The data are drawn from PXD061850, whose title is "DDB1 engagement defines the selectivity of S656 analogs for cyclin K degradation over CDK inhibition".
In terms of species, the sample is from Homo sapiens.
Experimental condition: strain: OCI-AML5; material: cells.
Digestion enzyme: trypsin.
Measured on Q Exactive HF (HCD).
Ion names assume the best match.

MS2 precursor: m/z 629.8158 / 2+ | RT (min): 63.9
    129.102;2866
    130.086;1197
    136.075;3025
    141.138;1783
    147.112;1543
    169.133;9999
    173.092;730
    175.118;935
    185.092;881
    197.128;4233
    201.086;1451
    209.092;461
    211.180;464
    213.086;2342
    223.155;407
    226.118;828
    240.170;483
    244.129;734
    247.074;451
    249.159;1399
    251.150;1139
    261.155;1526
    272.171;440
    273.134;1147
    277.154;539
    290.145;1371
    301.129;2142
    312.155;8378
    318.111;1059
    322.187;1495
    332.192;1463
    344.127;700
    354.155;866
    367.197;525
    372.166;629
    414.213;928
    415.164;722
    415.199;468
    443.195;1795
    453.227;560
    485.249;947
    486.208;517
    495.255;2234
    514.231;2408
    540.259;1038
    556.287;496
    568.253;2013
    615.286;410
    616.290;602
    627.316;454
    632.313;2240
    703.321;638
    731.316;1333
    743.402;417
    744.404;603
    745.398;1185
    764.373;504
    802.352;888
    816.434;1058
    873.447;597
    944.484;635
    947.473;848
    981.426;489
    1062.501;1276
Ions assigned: y1+ (147.112), y2+ (261.155), y3+ (332.192), y4+ (495.255), y5+ (632.313), y6+ (745.398), y7+ (816.434), y8+ (947.473), y9+ (1062.501), b2+ (197.128), b3+ (312.155), b4+ (443.195), b5+ (514.231), b6+ (627.316), b7+ (764.373), y1-H2O+ (129.102), y1-NH3+ (130.086), y2-NH3+ (244.129), y5-NH3+ (615.286), a2+ (169.133), a4+ (415.199), int(LH-CO) (223.155), int(DM) (247.074), int(LH) (251.150), int(HY-CO) (273.134), int(HY) (301.129), int(ADM) (318.111), int(ALH) (322.187), int(HYA) (372.166), int(LHY) (414.213), int(MALH) (453.227), int(ALHY) (485.249), int(HYAN) (486.208), Imm-Y (136.075)
ID: [Delta:H(2)C(2)]-VADMALHYANK
Confidence: good, 90%
Precursor error: -0.4 ppm | Share of listed intensity explained: 70% | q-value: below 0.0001 | Protein match: T-complex protein 1 subunit theta (CCT8, P50990) | Protein's organism: Homo sapiens | Stretches of unproven order: V1-A2